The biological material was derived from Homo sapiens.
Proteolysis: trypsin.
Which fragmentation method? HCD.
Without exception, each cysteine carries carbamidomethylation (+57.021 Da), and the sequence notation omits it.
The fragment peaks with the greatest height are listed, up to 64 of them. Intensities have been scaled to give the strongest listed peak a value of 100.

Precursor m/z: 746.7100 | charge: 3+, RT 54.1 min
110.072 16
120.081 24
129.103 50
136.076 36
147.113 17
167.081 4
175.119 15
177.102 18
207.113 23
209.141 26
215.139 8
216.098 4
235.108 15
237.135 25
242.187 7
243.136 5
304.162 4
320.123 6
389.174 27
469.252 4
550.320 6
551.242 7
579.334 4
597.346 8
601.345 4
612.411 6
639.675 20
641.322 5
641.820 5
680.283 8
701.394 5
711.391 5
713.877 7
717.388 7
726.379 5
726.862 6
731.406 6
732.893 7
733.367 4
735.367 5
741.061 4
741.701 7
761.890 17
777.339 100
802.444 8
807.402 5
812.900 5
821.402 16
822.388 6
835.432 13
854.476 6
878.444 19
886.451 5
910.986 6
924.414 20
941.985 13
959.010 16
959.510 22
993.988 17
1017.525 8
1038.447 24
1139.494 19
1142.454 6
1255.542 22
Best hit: (pyro)-QMIKINFKLTNFPEMMNR
Confidence: firm
Modifications: cyclisation to pyroglutamate on the N-terminus; Formula: C100H160N26O26S3; Calculated mass: 2237.1159 Da; Precursor error: -3.5 ppm; Backbone bonds with an ion: 10 of 17; Organism: Homo sapiens; Neutral mass: 2237.108 Da
Assigned peaks:
120.08: F immonium
175.12: y1
389.17: y6++
550.32: b9++
551.24: y4
579.33: b5-H2O
597.35: b5
680.28: y5
711.39: b6
731.41: b12++
777.34: y6
812.90: y13-NH3++
821.40: y13++
835.43: b14-H2O++
924.41: y7
941.99: y15++
1038.45: y8
1139.49: y9